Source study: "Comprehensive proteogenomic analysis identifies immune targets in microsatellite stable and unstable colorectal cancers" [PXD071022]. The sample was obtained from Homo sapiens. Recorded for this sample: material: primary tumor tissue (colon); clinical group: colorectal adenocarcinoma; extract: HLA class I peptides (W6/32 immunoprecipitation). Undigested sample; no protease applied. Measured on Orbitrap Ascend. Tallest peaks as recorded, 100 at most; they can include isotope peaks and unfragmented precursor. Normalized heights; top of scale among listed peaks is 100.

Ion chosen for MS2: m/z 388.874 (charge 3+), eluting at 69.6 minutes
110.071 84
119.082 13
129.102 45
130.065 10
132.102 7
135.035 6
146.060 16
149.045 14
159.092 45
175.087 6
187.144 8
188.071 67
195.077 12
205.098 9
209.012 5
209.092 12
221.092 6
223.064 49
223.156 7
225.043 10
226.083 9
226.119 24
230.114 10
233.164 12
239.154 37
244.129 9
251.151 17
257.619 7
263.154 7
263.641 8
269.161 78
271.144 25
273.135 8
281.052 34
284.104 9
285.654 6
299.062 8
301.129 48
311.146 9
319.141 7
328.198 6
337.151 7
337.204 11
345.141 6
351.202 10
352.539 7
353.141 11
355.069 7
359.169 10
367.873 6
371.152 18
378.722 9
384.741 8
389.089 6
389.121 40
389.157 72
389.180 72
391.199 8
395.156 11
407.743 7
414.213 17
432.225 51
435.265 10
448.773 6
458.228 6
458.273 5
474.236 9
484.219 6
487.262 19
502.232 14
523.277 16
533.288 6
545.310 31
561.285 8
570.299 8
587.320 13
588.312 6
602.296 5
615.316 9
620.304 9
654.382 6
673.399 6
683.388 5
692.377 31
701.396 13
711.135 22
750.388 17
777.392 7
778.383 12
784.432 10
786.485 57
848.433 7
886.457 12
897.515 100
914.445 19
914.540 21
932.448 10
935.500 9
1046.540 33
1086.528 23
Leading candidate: TQDKFIYHL
Probability correct: 99%
Mods: none
Calculated monoisotopic mass: 1163.5975 Da
Intensity explained: 23%
Bond coverage: 7 of 8
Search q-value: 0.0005
Source protein: Spermatogenesis-associated protein 6 (SPATA6, Q9NWH7)
Location: 161-169
Precursor neutral mass: 1163.600 Da
Order not fixed by the main ion series: T1-Q2
Fragment ions: Imm-H (110.071); y2 (269.161); y3 (432.225); y8-NH3 (1046.540); y4 (545.310); y5 (692.377); y3-H2O (414.213); y2-H2O (251.151); y8-H2O++ (523.277); b2 (230.114); b5 (620.304); y7 (935.500); int. FIYH (561.285); int. DKF (391.199); y1 (132.102); b3 (345.141); b5-H2O (602.296)